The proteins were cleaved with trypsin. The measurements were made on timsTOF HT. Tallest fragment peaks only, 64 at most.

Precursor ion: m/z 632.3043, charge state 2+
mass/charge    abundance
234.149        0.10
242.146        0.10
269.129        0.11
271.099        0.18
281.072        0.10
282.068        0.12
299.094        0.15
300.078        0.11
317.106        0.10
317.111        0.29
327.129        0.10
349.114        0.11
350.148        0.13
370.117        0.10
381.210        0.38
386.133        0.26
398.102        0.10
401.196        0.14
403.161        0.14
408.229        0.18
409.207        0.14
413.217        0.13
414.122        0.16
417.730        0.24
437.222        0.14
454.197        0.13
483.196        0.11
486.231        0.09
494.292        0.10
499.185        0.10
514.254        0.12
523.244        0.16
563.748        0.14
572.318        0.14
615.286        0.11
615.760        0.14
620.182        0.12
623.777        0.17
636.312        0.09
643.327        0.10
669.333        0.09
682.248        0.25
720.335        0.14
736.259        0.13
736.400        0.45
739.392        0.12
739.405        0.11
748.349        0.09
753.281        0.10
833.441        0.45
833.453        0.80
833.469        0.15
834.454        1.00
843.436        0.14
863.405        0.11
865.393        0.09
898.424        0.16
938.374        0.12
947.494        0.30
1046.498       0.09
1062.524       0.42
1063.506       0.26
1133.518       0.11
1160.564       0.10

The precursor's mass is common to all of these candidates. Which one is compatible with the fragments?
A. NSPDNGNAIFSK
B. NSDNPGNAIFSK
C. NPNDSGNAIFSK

The answer is B, NSDNPGNAIFSK. The number of matched b and y ions is 5 for A, 8 for B and 4 for C.

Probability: 99%
Assigned peaks: 234.149 [y2], 299.094 [b3-H2O], 300.078 [b3-NH3], 317.111 [b3], 327.129 [internal-DNP], 381.210 [y3], 408.229 [y8-H2O++], 414.122 [b4-NH3], 494.292 [y4], 523.244 [y10-NH3++], 682.248 [b7-NH3], 736.400 [y7], 753.281 [b8-NH3], 833.453 [y8], 865.393 [b9-H2O], 947.494 [y9], 1062.524 [y10]